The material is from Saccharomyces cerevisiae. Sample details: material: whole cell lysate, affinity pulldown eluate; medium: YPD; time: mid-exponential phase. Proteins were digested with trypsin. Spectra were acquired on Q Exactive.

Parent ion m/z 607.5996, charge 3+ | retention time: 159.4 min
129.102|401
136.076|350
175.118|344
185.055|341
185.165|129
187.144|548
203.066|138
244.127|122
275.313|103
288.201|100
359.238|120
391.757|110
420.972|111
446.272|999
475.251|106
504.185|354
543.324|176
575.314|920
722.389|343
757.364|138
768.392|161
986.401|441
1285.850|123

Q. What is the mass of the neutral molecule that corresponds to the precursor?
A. Subtract 1.00728 from the m/z and multiply the result by 3: 1819.777 Da.

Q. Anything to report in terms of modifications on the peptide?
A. Yes. The peptide carries the following: methylthio (MMTS) blocking on C9.

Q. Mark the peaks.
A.
446.272  y4
575.314  y5
986.401  y8
175.118  y1
722.389  y6
203.066  a2
244.127  internal-DK
359.238  y3
288.201  y2

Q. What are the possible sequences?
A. DDFDKTIDC(mmts)FESALR
Posterior probability: 99%
Could also be: none found

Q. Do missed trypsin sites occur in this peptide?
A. 1 missed: after K5.